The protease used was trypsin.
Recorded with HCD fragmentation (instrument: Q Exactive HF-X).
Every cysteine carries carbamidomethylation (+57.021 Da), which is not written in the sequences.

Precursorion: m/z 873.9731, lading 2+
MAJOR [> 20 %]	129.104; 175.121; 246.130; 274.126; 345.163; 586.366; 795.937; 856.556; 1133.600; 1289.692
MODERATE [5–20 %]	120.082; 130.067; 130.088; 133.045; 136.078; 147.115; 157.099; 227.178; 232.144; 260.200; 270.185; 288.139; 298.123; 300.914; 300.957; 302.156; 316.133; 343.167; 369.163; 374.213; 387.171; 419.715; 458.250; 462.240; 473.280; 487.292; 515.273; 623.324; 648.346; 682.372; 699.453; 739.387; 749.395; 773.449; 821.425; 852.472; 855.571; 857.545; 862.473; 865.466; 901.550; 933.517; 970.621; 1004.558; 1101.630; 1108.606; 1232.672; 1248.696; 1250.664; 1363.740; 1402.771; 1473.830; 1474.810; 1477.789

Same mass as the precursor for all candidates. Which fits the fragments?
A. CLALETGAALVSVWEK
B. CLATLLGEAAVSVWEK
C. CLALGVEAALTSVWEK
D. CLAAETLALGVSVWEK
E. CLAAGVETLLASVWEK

C

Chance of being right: 99%
Explained peaks: 345.163 [b3] | 246.130 [a2] | 1289.692 [y12] | 274.126 [b2] | 1133.600 [y10] | 129.104 [y1-18] | 147.115 [y1] | 1004.558 [y9] | 157.099 [int(GV)] | 865.466 [prec-17(2+)] | 462.240 [y3] | 1402.771 [y13] | 1473.830 [y14] | 933.517 [y8] | 749.395 [y6] | 648.346 [y5] | 270.185 [int(LGV)] | 1232.672 [y11] | 862.473 [y7] | 458.250 [b4] | 288.139 [int(WE-28)] | 130.088 [y1-17] | 298.123 [int(WE-18)] | 515.273 [b5] | 316.133 [int(WE)] | 133.045 [a1]